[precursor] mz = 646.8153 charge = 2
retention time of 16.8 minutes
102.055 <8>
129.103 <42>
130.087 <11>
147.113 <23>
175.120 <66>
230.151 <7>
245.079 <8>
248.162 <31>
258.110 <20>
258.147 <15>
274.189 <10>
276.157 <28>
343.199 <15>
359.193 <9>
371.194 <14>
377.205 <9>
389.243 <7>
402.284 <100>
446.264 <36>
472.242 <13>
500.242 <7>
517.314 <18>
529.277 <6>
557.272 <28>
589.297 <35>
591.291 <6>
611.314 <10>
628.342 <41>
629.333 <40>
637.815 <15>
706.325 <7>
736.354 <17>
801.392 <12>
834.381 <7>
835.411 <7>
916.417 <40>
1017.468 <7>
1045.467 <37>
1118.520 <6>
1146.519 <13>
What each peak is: 147.113 -> y1, 248.162 -> y2, 377.205 -> y3, 736.354 -> y6, 835.411 -> y7, 589.297 -> y10^2+, 557.272 -> b5, 801.392 -> b7, 916.417 -> b8, 1045.467 -> b9, 1146.519 -> b10, 129.103 -> y1-18, 130.087 -> y1-17, 230.151 -> y2-18, 359.193 -> y3-18, 529.277 -> a5, 1017.468 -> a9, 1118.520 -> a10, 637.815 -> parent-18^2+, 102.055 -> imm. E
Assignment: DGREVPFDETK, probability 99%
Precursor mass error: +9.0 ppm
Explained intensity: 44%
Order taken from the database: G2-E4, P6-F7

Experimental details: Sample: Desulfofundulus sp. TPOSR. The sample: strain: TPOSR (DSM 110707); genome: GCF_011393055.1; material: cells; treatment: lactate (20 mM) as electron donor; time: mid-exponential phase. Digestion protease: trypsin. Recorded with HCD fragmentation (instrument: Orbitrap Exploris 480).